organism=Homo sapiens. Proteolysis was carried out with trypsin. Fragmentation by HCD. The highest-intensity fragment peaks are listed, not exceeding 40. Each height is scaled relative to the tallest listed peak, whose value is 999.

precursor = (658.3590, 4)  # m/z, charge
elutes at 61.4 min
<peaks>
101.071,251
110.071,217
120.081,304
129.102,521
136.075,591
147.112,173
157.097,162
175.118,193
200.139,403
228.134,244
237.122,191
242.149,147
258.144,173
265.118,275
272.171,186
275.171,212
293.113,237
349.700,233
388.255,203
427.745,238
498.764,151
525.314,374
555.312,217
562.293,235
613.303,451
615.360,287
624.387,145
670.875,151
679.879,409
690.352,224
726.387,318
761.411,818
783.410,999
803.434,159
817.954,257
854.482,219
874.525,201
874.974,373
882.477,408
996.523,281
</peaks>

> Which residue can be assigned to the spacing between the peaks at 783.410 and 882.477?
Observed difference: 99.067. Matching residue: valine (V). Residue mass: 99.068.

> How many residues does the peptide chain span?
It contains 22 residues.

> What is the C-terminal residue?
Lysine, i.e. K.

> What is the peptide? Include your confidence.
AQRQELGVNLYEVQQHLVHLQK
Probability: 99%
Alternatives: none found

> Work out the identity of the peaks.
101.07 immonium Q; 110.07 immonium H; 129.10 y1-H2O+; 136.08 immonium Y; 147.11 y1+; 157.10 internal GV; 200.14 internal NL-CO; 228.13 internal NL; 242.15 internal LQ; 258.14 y2-NH3+; 265.12 internal YE-CO; 275.17 y2+; 293.11 internal YE; 388.26 y3+; 498.76 b9++; 525.31 y4+; 555.31 b10++; 613.30 b5+; 615.36 y10++; 624.39 y5+; 670.88 y11-H2O++; 679.88 y11++; 726.39 b6+; 761.41 y12++; 783.41 b7+; 817.95 y13++; 854.48 a8+; 874.53 y7+; 874.97 y14++; 882.48 b8+; 996.52 b9+

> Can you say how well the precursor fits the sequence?
With a calculated m/z of 658.3595, the error comes to -0.7 ppm.

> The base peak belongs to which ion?
Ion b7+ is the peak at m/z 783.410: the first 7 residues (AQRQELG), charge 1+.